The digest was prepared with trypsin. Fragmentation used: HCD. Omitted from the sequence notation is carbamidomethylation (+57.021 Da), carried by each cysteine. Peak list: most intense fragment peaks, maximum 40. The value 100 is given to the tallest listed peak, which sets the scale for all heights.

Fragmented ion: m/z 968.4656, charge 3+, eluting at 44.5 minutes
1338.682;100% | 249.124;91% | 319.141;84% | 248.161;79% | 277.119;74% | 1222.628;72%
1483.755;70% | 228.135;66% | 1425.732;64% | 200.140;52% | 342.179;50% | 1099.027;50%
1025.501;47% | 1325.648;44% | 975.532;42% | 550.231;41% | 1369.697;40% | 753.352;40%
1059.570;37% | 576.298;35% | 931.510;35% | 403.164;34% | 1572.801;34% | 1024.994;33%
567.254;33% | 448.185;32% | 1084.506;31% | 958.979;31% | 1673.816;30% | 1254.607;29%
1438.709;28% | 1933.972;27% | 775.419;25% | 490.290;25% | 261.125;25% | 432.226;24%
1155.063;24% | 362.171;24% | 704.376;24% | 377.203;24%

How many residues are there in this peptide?
A total of 25 residues.

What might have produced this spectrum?
FENGFIFDPYTFSPEHTVADVLETK
Probability: 99%

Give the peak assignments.
ion	m/z
y2	248.161
a2	249.124
int. PY	261.125
b2	277.119
int. NGF	319.141
int. PYT	362.171
y3	377.203
int. NGFI	432.226
b4	448.185
y4	490.290
y6	704.376
y7	775.419
y17-NH3++	958.979
y9	975.532
y18++	1024.994
y18++ iso1	1025.501
y20++	1155.063
y12	1338.682
y13	1425.732
y14	1572.801
y15	1673.816
y17	1933.972

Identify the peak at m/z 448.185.
Ion b4 is the peak at m/z 448.185: the first 4 residues (FENG), charge 1+.

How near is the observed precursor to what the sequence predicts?
The m/z should be 968.4640 in theory, so the error is +1.7 ppm.

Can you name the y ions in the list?
y2, y3, y4, y6, y7, y9, y12, y13, y14, y15, y17, y18 and y20.

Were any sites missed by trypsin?
Missed sites: 0.